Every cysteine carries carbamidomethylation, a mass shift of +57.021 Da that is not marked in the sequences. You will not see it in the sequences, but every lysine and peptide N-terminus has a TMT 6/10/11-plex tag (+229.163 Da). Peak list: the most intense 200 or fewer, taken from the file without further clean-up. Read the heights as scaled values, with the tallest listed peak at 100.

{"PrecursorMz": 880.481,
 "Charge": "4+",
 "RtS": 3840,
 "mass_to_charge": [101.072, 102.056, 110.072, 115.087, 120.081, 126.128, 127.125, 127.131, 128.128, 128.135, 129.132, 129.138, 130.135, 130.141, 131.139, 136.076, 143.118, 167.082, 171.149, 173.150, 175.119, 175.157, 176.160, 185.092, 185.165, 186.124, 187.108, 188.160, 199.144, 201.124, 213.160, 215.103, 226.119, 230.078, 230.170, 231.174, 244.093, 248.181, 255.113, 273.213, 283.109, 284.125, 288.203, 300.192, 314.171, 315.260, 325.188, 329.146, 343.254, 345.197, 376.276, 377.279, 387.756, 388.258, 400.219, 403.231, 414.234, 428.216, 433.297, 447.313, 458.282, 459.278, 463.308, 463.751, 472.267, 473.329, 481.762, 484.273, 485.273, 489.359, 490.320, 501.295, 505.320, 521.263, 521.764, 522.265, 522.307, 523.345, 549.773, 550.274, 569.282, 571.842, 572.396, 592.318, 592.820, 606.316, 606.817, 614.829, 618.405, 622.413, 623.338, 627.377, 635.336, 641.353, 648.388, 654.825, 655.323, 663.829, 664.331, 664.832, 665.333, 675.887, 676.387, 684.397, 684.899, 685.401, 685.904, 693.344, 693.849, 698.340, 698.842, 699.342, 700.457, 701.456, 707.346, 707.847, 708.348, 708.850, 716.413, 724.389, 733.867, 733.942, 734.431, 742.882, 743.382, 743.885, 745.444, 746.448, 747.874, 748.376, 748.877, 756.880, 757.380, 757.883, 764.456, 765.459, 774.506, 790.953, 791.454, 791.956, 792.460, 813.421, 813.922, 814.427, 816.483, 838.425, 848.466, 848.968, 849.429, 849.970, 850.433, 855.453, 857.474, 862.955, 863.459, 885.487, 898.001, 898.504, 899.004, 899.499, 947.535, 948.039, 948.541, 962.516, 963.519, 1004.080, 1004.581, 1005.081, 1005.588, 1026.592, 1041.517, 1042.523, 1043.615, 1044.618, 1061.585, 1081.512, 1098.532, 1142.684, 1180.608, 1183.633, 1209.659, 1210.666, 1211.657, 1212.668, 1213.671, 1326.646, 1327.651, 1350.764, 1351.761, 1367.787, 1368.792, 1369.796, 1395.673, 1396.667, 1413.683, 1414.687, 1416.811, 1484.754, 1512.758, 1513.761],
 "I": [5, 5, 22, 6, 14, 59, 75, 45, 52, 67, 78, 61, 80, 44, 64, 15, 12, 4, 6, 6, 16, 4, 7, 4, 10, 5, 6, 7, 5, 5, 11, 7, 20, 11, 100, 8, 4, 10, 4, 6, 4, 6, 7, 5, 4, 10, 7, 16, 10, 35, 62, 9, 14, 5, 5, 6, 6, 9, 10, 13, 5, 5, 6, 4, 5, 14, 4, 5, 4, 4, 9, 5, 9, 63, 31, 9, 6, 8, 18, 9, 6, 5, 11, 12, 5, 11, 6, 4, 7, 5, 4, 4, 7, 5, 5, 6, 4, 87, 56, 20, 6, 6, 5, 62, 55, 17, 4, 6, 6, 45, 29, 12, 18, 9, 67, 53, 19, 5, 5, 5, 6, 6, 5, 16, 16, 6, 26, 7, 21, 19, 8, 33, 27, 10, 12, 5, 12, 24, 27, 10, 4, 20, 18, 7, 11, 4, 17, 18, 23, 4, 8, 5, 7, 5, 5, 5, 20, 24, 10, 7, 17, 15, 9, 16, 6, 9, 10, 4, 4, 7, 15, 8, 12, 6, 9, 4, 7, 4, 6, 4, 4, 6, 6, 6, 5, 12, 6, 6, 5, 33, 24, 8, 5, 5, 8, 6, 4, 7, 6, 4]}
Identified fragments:
* 376.276 = y1 +K
* 505.320 = y2 +E
* 618.405 = y3 +L
* 774.506 = y4 +R
* 387.756 = y4^2
* 1043.615 = y7 +GPD
* 522.307 = y7^2
* 1142.684 = y8 +V
* 571.842 = y8^2
* 1367.787 = y10 +PQ
* 684.397 = y10^2
* 790.953 = y12^2 +NV
* 848.466 = y13^2 +D
* 898.001 = y14^2 +V
* 947.535 = y15^2 +V
* 1004.080 = y16^2 +I
* 345.197 = b1 +D
* 501.295 = b2 +R
* 855.453 = b5 +PQE
* 463.751 = b6^2 +A
* 1041.517 = b7 +D
* 521.263 = b7^2
* 1098.532 = b8 +G
* 549.773 = b8^2
* 606.316 = b9^2 +I
* 1326.646 = b10 +D
* 663.829 = b10^2
* 1413.683 = b11 +S
* 707.346 = b11^2
* 1512.758 = b12 +V
* 756.880 = b12^2
* 813.421 = b13^2 +I
* 862.955 = b14^2 +V
* 1350.764 = y10-NH3
* 675.887 = y10-NH3^2
* 484.273 = b2-NH3
* 838.425 = b5-NH3
* 1081.512 = b8-NH3
* 654.825 = b10-H2O^2
* 1395.673 = b11-H2O
* 698.340 = b11-H2O^2
* 747.874 = b12-H2O^2
* 1180.608 = b20-NH3^2
* 1484.754 = a12
* 171.149 = int VV-CO
* 185.165 = int VI-CO
* 187.108 = int SV
* 199.144 = int VV
* 213.160 = int VI
* 215.103 = int VD
* 226.119 = int PQ
* 230.078 = int DN
* 244.093 = int ADG
* 300.192 = int SVI
* 314.171 = int VVD
* 325.188 = int VPQ
* 329.146 = int QEA
* 428.216 = int VVDN
* 101.072 = imm Q
* 102.056 = imm E
* 230.170 = intact tag
* 126.128 = tag reporter
* 127.125 = tag reporter
* 127.131 = tag reporter
* 128.128 = tag reporter
* 128.135 = tag reporter
* 129.132 = tag reporter
* 129.138 = tag reporter
* 130.135 = tag reporter
* 130.141 = tag reporter
* 131.139 = tag reporter
* 231.174 = intact tag 13C
* 377.279 = y1 13C
* 388.258 = y4^2 13C
* 521.764 = b7^2 13C
* 522.265 = b7^2 13C2
* 550.274 = b8^2 13C
* 606.817 = b9^2 13C
* 655.323 = b10-H2O^2 13C
* 664.331 = b10^2 13C
* 664.832 = b10^2 13C2
* 665.333 = b10^2 13C3
* 676.387 = y10-NH3^2 13C
* 684.899 = y10^2 13C
* 685.401 = y10^2 13C2
* 685.904 = y10^2 13C3
* 698.842 = b11-H2O^2 13C
* 699.342 = b11-H2O^2 13C2
* 707.847 = b11^2 13C
* 708.348 = b11^2 13C2
* 708.850 = b11^2 13C3
* 748.376 = b12-H2O^2 13C
* 748.877 = b12-H2O^2 13C2
* 757.380 = b12^2 13C
* 757.883 = b12^2 13C2
* 791.454 = y12^2 13C
* 791.956 = y12^2 13C2
* 792.460 = y12^2 13C3
* 813.922 = b13^2 13C
* 814.427 = b13^2 13C2
* 848.968 = y13^2 13C
* 863.459 = b14^2 13C
* 898.504 = y14^2 13C
* 899.004 = y14^2 13C2
* 899.499 = y14^2 13C3
* 948.039 = y15^2 13C
* 948.541 = y15^2 13C2
* 1004.581 = y16^2 13C
* 1005.081 = y16^2 13C2
* 1005.588 = y16^2 13C3
* 1042.523 = b7 13C
* 1044.618 = y7 13C
* 1327.651 = b10 13C
* 1351.761 = y10-NH3 13C
* 1368.792 = y10 13C
* 1369.796 = y10 13C2
* 1396.667 = b11-H2O 13C
* 1414.687 = b11 13C
* 1513.761 = b12 13C
ID: DRPQEADGIDSVIVVDNVPQVGPDRLEK (0.99)
Mods: only the fixed ones; Monoisotopic mass: 3517.8782 Da; Bonds covered: 21 of 27; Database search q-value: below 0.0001; From protein: Eukaryotic translation initiation factor 3 subunit B (Eif3b, Q8JZQ9); Organism: Mus musculus; Residues whose order the peaks leave open: P3-E5, N17-V18, P19-Q20, G22-D24

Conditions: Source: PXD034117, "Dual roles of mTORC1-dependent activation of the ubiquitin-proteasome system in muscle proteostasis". The sample comes from Mus musculus. Conditions of this sample: material: skeletal muscle. Proteolytic enzyme: trypsin. What were the spectra measured on? Q Exactive HF.